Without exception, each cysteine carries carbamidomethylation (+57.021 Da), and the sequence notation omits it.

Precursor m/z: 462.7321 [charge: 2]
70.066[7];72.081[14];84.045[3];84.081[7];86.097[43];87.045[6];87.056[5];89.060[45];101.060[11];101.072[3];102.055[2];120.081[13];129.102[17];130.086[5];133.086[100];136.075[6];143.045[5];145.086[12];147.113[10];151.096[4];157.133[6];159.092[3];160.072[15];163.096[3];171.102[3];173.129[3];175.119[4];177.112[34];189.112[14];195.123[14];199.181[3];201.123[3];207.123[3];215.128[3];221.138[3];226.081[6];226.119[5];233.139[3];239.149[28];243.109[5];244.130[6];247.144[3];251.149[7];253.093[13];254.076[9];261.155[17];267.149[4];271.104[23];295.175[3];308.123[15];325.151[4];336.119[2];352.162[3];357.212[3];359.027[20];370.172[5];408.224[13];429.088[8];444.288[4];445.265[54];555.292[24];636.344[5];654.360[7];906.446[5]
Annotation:
y1: 147.11
y2: 261.16
y3: 408.22
y4: 555.29
y5: 654.36
b1: 143.05
b2: 271.10
b3: 370.17
y1-H2O: 129.10
y1-NH3: 130.09
y2-NH3: 244.13
b2-H2O: 253.09
b2-NH3: 254.08
b3-H2O: 352.16
a2: 243.11
Imm-V: 72.08
Imm-Q-NH3: 84.05
Imm-K-NH3: 84.08
Imm-N: 87.06
Imm-Q: 101.07
Imm-F: 120.08
Sequences that fit:
1) (fo)-NQVFFNK: 85%
Mods: formylation on the N-terminus
Chemical formula: C43H61N11O12
Explained intensity: 28%
Backbone bonds with an ion: 6 of 6
Precursor neutral mass: 923.450 Da
Residues whose order the peaks leave open: none

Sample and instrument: The sample originates from Arabidopsis thaliana. Sample details: strain: Col-0; material: root; treatment: biotin 150 µM, 1 h; extract: streptavidin pull-down of biotinylated proteins. Enzyme: trypsin. MS instrument: Q Exactive HF. Peaks come from MaxQuant's processed lists, in which most multiply charged fragments are given as 1+.